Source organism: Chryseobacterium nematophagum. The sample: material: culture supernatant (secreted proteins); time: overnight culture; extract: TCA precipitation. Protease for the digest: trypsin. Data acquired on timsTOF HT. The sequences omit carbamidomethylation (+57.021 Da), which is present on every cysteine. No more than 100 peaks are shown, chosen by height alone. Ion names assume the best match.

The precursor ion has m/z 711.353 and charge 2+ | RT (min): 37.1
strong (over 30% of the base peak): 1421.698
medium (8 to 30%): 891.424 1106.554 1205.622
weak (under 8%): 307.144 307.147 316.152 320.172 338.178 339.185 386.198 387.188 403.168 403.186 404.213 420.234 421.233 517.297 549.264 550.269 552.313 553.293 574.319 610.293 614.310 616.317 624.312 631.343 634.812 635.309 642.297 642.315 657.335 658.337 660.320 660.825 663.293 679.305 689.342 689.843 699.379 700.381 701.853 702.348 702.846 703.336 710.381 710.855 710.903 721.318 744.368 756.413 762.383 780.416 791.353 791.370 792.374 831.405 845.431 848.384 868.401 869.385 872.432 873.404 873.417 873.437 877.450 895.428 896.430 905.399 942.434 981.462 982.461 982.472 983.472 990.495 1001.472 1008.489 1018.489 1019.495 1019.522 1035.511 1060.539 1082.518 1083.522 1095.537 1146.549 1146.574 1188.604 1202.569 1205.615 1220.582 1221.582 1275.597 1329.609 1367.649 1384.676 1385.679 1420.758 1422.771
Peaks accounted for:
| m/z | ion |
|---|---|
| 404.213 | y3 |
| 517.297 | y4 |
| 574.319 | y5 |
| 631.343 | y6 |
| 762.383 | y7 |
| 891.424 | y8 |
| 1019.522 | y9 |
| 1106.554 | y10 |
| 1205.622 | y11 |
| 316.152 | b3 |
| 403.186 | b4 |
| 660.320 | b6 |
| 791.353 | b7 |
| 848.384 | b8 |
| 905.399 | b9 |
| 1018.489 | b10 |
| 1146.549 | b11 |
| 1275.597 | b12 |
| 387.188 | y3-NH3 |
| 614.310 | y6-NH3 |
| 744.368 | y7-H2O |
| 873.417 | y8-H2O |
| 1188.604 | y11-NH3 |
| 642.315 | b6-H2O |
| 1001.472 | b10-NH3 |
| 990.495 | a10 |
| 702.348 | p-H2O^2 |
| 1421.698 | p |
| 702.846 | p-H2O^2+i |
| 1019.495 | b10+i |
Leading candidate: TDVSKEMGGIQEK
ID confidence: very high
Modifications: none; Chemical formula: C58H100N16O23S; Monoisotopic mass: 1420.6868 Da; Protein: PorT family protein (D1632_11095, A0A3M7LBI4); Species: Chryseobacterium nematophagum; Neutral mass: 1420.691 Da; Termini: one end was not made by the enzyme